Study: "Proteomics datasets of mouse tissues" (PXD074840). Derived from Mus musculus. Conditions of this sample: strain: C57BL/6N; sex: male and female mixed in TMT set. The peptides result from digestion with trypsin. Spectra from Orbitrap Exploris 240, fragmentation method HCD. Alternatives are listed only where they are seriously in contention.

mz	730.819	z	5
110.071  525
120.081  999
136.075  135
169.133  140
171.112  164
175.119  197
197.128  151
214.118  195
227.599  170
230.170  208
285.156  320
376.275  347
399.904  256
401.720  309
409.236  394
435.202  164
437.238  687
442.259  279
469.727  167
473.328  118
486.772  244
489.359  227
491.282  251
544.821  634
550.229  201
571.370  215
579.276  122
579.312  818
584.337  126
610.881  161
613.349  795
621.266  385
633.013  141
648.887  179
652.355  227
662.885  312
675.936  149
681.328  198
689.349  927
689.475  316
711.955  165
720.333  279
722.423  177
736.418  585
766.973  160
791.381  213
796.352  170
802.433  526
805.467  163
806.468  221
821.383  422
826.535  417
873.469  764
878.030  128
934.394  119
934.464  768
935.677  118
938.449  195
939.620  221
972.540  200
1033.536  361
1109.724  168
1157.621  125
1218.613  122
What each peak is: {"y1+": 376.275, "y2+": 489.359, "y4+": 689.475, "y5+": 826.535, "y6+": 939.620, "y8+": 1109.724, "y10++": 675.936, "b6++": 544.821, "b7++": 613.349, "b7+++": 409.236, "b8++": 662.885, "b8+++": 442.259, "b9++": 736.418, "b9+++": 491.282, "b13+++": 633.013, "y9-NH3++": 610.881, "y12-NH3++": 766.973, "imm. H": 110.071, "imm. F": 120.081, "intact tag": 230.170}
Rank 1: (tmt)-IADSK(tmt)DHVFPVNDGFQALQGIIHSILK(tmt)
Match probability: 90%
Other possibilities: nothing close
Monoisotopic mass: 3649.0600 Da
Explained intensity: 38%
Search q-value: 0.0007
Protein match: Anthrax toxin receptor 1 (Antxr1, Q9CZ52)
Residues: 189-215
Taxon: Mus musculus
Neutral mass: 3649.059 Da
Stretches of unproven order: I1-D6, P10-D13, G14-A17, L18-Q19, G20-I21, S24-I25